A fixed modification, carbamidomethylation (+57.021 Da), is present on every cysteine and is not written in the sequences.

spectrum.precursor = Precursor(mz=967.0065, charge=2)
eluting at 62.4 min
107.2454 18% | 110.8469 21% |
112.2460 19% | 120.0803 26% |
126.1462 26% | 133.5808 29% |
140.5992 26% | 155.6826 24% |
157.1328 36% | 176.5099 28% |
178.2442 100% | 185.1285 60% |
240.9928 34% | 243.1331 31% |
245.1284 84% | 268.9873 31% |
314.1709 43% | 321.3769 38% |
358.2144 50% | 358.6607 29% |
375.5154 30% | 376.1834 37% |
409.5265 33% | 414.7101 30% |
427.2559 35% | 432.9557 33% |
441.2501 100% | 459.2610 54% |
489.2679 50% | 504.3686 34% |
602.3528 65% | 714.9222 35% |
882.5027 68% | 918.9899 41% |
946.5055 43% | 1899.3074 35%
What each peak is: F immonium (120.0803); a(2) (157.1328); b(2) (185.1285); int IEA (314.1709); y(3) (376.1834); b(4) (427.2559); y(4) (489.2679); y(5) (602.3528)
Assignment: AIIEALDNSFAWLLNDK
Reliability: high
PTMs: none; Formula: C89H137N21O27; Precursor error: -0.4 ppm; Intensity explained: 24%; Residues the ladder does not order: A1-I2, I3-E4, A5-W12, N15-K17

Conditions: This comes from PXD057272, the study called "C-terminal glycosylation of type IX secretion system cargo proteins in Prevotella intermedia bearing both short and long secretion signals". Source species: Prevotella intermedia ATCC 25611 = DSM 20706. Conditions of this sample: strain: ATCC 25611; medium: brain-heart infusion and tryptic soy broth with hemin, vitamin K and cysteine; time: 24 h growth. Digestion was done with trypsin. The peptides were measured on Orbitrap Fusion Lumos.